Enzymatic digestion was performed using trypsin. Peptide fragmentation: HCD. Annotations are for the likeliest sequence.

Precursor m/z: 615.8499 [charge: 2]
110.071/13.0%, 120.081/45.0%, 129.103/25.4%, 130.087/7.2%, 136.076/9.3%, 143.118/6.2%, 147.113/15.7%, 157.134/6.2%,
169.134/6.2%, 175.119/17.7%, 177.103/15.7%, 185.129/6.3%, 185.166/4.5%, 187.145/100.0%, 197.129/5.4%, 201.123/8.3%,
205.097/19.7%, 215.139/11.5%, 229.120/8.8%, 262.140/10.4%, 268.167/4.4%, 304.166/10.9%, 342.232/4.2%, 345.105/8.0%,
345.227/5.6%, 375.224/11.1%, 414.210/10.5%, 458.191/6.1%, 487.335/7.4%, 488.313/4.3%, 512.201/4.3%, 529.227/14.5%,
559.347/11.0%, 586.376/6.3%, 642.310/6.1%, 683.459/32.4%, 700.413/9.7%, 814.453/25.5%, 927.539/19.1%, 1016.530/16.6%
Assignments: y1 +R 175.119, y3 +AV 345.227, y6 +NQI 700.413, y7 +N 814.453, y8 +L 927.539, b2 +GF 205.097, b3 +V 304.166, a2 177.103, Imm-F 120.081
Peptide call: GFVLNNQIAVR [almost certain, 99%]
Modifications: none; Monoisotopic mass: 1229.6881 Da; Precursor mass error: -2.3 ppm; Explained intensity: 30%; Neutral mass: 1229.685 Da